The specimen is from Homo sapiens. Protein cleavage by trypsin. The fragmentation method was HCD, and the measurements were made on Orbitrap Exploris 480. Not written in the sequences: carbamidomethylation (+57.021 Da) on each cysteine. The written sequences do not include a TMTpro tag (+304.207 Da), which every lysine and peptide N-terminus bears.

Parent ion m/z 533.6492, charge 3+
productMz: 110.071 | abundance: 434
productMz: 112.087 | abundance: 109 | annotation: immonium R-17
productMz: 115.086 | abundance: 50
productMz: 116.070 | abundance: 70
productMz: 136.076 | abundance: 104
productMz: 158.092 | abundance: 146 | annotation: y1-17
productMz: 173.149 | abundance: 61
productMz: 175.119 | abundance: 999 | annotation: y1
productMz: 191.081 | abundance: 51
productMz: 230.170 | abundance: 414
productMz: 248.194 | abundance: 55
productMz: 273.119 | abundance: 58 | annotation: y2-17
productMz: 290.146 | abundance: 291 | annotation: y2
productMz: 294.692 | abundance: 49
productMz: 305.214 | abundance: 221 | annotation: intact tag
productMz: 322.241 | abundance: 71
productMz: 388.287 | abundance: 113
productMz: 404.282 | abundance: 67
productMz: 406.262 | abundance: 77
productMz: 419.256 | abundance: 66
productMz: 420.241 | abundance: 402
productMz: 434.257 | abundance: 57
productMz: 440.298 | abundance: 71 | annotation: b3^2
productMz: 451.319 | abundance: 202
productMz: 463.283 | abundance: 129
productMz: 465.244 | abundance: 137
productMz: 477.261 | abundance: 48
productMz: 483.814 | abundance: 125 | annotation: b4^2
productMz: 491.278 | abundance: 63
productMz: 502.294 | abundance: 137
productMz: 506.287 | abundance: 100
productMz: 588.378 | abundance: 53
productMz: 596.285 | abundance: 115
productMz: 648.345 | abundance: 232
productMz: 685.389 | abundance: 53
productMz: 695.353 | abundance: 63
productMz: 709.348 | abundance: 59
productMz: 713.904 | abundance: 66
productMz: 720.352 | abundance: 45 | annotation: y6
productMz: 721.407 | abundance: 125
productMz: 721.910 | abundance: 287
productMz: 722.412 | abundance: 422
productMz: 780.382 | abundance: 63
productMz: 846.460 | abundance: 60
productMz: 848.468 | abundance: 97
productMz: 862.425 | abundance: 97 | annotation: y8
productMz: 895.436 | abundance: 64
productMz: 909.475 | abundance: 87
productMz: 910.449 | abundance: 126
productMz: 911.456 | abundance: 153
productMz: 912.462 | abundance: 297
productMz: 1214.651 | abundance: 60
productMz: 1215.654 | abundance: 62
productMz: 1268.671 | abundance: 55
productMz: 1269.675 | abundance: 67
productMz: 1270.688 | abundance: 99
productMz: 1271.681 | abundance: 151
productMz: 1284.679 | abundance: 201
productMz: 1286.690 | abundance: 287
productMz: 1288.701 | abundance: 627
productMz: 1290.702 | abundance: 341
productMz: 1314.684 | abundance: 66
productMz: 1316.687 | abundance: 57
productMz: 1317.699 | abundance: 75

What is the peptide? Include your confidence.
KAASLTEDR (99%)